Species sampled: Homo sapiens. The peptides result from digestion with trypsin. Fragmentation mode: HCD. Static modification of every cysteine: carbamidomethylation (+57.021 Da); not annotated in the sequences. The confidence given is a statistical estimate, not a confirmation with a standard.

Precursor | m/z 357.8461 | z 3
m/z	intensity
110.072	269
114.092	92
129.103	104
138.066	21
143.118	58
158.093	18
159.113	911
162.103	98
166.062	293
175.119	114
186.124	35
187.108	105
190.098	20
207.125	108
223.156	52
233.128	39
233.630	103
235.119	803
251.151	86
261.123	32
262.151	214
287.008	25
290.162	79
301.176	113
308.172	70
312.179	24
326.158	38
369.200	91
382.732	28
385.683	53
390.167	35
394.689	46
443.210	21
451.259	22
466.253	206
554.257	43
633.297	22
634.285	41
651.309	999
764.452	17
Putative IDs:
#1 SVPHPYESR [99%]
Mods: none | Elemental formula: C47H70N14O15 | Error: +1.8 ppm | Explained intensity: 70% | Bond coverage: 6 of 8 | Measured neutral mass: 1070.516 Da
Interpreted peaks: 110.072 is immonium H; 158.093 is y1-NH3; 159.113 is a2; 175.119 is y1; 187.108 is b2; 207.125 is internal PH-CO; 233.128 is internal PY-CO; 235.119 is internal PH; 261.123 is internal PY; 262.151 is y2; 326.158 is y5^2+; 385.683 is y6-H2O^2+; 390.167 is internal PYE; 394.689 is y6^2+; 443.210 is y7^2+; 554.257 is y4; 633.297 is y5-H2O; 634.285 is y5-NH3; 651.309 is y5